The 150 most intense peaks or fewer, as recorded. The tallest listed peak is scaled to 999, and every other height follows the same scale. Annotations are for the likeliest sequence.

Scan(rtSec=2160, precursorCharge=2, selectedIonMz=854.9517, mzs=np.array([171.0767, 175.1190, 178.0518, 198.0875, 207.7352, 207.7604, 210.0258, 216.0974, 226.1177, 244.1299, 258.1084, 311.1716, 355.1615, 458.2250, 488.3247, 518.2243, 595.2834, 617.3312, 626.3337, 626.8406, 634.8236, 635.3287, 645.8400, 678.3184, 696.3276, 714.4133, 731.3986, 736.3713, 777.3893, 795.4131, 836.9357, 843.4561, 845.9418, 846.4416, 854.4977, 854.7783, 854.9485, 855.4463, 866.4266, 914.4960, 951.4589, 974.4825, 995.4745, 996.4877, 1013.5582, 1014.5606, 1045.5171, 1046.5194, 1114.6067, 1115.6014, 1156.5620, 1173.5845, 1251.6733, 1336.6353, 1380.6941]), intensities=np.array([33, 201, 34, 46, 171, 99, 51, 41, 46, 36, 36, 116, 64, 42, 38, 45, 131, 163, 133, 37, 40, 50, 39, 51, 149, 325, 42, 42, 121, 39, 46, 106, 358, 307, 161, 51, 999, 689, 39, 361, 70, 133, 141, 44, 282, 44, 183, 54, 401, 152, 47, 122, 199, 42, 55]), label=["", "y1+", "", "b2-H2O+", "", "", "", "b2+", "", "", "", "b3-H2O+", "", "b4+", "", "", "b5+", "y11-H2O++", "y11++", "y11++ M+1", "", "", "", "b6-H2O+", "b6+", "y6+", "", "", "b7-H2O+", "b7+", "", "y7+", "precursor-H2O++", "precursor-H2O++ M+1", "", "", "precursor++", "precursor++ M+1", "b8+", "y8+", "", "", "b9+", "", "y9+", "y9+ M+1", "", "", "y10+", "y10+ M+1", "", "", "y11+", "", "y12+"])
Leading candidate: [+57.0215]-GTLEHTVAEPITVER
Est. probability: 65%
Precursor neutral mass: 1707.889 Da

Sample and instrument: Sample: Amycolatopsis mediterranei S699. The protease used was trypsin. The spectra were recorded on Q Exactive.